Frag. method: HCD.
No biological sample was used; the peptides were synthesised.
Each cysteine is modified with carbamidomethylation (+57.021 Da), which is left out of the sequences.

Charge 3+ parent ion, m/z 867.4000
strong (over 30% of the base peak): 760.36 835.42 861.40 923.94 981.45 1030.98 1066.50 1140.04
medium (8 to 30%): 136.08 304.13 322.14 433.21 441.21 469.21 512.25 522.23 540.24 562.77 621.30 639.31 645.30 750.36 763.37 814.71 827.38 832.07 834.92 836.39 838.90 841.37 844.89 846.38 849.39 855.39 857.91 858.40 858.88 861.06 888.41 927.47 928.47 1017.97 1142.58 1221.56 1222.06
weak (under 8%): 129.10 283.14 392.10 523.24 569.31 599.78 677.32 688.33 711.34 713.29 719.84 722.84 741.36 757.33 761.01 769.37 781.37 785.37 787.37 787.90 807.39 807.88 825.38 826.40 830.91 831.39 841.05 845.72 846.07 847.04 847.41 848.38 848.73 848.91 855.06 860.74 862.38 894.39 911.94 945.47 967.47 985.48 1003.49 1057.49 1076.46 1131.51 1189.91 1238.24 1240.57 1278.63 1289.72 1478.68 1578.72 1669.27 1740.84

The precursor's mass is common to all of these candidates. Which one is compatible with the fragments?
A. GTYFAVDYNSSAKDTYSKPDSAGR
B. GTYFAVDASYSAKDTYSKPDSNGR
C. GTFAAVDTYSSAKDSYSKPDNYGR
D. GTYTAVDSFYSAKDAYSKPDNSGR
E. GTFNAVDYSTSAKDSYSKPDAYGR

Choice B, GTYFAVDASYSAKDTYSKPDSNGR.

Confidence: 0.99
Labelled peaks:
- immonium Y, 136.08
- b3-H2O+, 304.13
- b3+, 322.14
- y4+, 433.21
- a4+, 441.21
- b4+, 469.21
- y9++, 512.25
- b5-H2O+, 522.23
- b5+, 540.24
- y10++, 562.77
- b6-H2O+, 621.30
- b6+, 639.31
- y6+, 645.30
- y13-NH3++, 711.34
- y13++, 719.84
- y21+++, 760.36
- y14++, 763.37
- b8+, 825.38
- y15-NH3++, 836.39
- y15++, 844.89
- parent-H2O+++, 861.40
- b16-NH3++, 862.38
- y16++, 888.41
- b9-H2O+, 894.39
- y17++, 923.94
- y18++, 981.45
- b19-H2O++, 1017.97
- y19++, 1030.98
- y20-H2O++, 1057.49
- y20++, 1066.50
- y21-NH3++, 1131.51
- y21++, 1140.04
- y22++, 1221.56
- y22++ iso1, 1222.06